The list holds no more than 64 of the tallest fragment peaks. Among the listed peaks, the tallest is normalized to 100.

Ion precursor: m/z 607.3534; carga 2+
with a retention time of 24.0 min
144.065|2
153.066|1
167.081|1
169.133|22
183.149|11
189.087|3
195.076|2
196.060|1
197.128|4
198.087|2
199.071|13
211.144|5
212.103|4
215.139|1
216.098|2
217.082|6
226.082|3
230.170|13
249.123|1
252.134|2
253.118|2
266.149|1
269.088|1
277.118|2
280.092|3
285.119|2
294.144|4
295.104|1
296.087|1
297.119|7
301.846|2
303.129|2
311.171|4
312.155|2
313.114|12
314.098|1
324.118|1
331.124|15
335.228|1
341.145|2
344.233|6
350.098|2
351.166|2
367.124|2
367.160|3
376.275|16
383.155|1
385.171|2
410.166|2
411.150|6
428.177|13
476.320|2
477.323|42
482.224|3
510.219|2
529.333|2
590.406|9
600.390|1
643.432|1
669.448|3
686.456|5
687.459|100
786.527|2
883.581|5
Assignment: DTNPVPITK(tmt)
Match confidence: 99%
Other possibilities: none in contention
Chemical formula: C51[13C]4H93N12[15N]O17 | Precursor mass error: +0.5 ppm | Explained intensity: 82% | Stretches of unproven order: D1-T2
Fragment annotation:
687.459	y4
477.323	y2
169.133	PV-CO internal
376.275	y1
331.124	b3
428.177	b4
199.071	b2-H2O
230.170	tag ion
313.114	b3-H2O
183.149	PI-CO internal
590.406	y3
217.082	b2
344.233	y4++
411.150	b4-NH3
211.144	PI internal
883.581	y6
212.103	NP internal
197.128	PV internal
311.171	NPV internal
189.087	a2
669.448	y4-H2O
410.166	b4-H2O
303.129	a3
216.098	TN internal
198.087	TN-H2O internal
786.527	y5
510.219	b5-NH3
215.139	IT internal
314.098	b3-NH3
335.228	y4-H2O++

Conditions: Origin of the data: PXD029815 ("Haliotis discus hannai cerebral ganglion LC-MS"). Taxon: Haliotis discus hannai. Recorded for this sample: run type: fraction series; material: cerebral ganglion; time of day: 00:00 (group D) and 12:00 (group L) mixed in TMT set. For digestion, trypsin was used. Run on LTQ FT, fragmented with HCD.